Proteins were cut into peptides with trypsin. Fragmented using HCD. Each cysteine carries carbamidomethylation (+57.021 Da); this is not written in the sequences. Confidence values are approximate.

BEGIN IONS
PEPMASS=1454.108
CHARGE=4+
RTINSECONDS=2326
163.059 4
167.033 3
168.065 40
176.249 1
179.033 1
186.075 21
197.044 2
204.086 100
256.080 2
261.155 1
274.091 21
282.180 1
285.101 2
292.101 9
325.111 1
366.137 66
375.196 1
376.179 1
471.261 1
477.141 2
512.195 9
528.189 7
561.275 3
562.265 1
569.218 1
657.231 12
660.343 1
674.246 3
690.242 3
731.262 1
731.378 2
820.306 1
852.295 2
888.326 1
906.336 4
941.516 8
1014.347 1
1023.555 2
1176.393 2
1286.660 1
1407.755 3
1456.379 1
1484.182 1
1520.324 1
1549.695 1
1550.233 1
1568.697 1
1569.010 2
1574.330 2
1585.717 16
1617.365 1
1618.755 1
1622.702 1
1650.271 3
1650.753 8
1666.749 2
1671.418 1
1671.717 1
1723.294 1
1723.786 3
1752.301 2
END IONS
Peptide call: no confident match
Measured neutral mass: 5812.403 Da